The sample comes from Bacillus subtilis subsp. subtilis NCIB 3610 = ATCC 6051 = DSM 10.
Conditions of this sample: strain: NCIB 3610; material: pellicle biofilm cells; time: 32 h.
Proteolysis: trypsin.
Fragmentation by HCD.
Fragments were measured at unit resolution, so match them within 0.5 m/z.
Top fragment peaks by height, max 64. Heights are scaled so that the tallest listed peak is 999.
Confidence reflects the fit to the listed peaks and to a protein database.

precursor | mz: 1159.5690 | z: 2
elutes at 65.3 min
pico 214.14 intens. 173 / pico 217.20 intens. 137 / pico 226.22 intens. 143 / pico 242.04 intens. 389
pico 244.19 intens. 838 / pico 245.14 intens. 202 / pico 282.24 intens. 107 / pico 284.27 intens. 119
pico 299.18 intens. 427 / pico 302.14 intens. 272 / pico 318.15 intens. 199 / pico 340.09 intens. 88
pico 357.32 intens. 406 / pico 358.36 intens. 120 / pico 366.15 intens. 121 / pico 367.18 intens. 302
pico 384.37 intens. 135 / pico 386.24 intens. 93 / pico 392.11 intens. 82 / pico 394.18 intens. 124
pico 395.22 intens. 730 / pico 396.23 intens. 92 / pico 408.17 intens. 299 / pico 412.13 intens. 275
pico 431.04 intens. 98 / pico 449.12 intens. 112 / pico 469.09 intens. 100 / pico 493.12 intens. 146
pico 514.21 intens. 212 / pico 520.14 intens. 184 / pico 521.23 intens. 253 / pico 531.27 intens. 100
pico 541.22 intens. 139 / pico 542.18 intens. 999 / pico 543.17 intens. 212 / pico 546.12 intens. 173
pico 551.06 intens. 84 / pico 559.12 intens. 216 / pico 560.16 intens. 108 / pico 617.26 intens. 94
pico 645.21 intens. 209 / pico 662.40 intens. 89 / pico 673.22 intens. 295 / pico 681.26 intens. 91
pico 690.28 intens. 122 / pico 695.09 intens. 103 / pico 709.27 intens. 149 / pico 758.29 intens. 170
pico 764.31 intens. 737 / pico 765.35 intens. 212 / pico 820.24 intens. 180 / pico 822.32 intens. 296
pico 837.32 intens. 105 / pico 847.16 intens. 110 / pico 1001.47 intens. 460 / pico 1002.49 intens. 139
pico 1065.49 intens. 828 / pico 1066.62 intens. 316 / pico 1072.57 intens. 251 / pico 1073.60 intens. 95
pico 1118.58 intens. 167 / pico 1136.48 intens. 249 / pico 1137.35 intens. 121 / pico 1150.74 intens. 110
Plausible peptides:
1) QLGLFMFSEEAPGM[Oxidation]PFYLPK, confident, 99%
Elemental formula: C110H160N22O29S2 | Theoretical neutral mass: 2317.1163 Da | Precursor mass error: +3.1 ppm | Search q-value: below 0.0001 | From protein: Threonine--tRNA ligase 2 (thrZ, P18256) | Organism: Bacillus subtilis | Neutral mass: 2317.123 Da
Fragment matches:
a2	214.14
b2	242.04
y2	244.19
b3	299.18
y3-NH3	340.09
y3	357.32
y3 M+1	358.36
b4-H2O	394.18
b4-NH3	395.22
b4-NH3 M+1	396.23
b4	412.13
y4	520.14
a5	531.27
b5-H2O	541.22
b5-NH3	542.18
b5-NH3 M+1	543.17
b5	559.12
b5 M+1	560.16
b6-NH3	673.22
b6	690.28
y6	764.31
y6 M+1	765.35
b7-NH3	820.24
b7	837.32
y9	1065.49
y9 M+1	1066.62
y10	1136.48
y10 M+1	1137.35
p-H2O(2+)	1150.74